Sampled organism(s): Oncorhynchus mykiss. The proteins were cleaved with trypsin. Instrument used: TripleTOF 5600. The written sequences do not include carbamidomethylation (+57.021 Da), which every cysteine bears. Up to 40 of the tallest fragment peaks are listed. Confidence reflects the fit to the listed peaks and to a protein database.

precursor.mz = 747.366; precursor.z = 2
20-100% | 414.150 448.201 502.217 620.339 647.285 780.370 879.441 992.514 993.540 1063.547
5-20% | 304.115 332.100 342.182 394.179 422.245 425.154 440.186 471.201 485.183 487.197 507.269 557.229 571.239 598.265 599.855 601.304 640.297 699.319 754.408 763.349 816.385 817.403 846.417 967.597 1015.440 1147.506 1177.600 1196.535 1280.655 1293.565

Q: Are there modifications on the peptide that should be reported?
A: Modifications to report: none.

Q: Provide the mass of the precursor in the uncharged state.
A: Neutral mass = 2 × (m/z − 1.00728) = 1492.717 Da.

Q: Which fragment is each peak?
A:
y3: 422.245
y5: 620.339
y6: 780.370
y7: 879.441
y8: 992.514
y9: 1063.547
y10: 1177.600
b5: 502.217
y6-NH3: 763.349
b4-NH3: 414.150
b5-NH3: 485.183
b6-NH3: 598.265
int GCN: 332.100
int CPTQ: 487.197

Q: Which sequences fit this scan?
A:
1. VGCNAIVCPTQFK [high, 99%]

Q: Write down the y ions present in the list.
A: y3, y5, y6, y7, y8, y9 and y10.

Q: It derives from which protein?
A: Medium-chain acyl-CoA ligase ACSF2, mitochondrial (A0A8C7NT00), residues 167 to 179; number of other genes with the same peptide: 10.